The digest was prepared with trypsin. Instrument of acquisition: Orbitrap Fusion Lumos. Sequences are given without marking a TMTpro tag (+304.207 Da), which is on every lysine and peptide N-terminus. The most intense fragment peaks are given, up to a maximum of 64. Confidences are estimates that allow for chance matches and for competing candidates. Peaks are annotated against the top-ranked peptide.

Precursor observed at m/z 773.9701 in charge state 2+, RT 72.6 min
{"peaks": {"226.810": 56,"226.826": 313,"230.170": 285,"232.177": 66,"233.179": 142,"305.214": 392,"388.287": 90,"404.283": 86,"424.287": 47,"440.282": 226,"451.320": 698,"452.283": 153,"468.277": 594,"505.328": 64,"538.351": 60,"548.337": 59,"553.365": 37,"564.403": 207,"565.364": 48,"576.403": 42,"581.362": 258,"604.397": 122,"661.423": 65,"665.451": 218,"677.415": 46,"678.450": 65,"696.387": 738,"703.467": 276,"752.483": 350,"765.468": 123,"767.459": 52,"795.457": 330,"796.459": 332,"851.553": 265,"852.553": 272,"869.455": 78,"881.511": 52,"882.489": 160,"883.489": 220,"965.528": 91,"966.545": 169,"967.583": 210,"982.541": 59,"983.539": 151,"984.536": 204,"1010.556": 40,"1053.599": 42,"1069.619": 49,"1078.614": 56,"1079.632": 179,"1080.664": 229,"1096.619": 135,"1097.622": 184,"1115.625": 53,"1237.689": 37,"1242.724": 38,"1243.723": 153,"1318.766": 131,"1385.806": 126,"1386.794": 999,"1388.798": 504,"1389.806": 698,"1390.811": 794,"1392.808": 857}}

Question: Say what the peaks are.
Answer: 451.320: y1 +K, 564.403: y2 +L, 665.451: y3 +T, 752.483: y4 +S, 851.553: y5 +V, 468.277: b1 +Y, 581.362: b2 +L, 696.387: b3 +D, 795.457: b4 +V, 882.489: b5 +S, 983.539: b6 +T, 1096.619: b7 +L, 965.528: b6-18, 1078.614: b7-18, 440.282: a1, 553.365: a2, 767.459: a4, 305.214: tag ion, 796.459: b4 13C, 852.553: y5 13C, 1097.622: b7 13C

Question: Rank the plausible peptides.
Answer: YLDVSTLK
Confidence: firm

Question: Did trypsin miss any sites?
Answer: None present.

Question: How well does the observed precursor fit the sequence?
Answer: m/z (calc) = 773.9704; error = -0.4 ppm.

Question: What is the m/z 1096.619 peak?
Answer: The identity of the m/z 1096.619 peak is b7: the first 7 residues (YLDVSTL), charge 1+.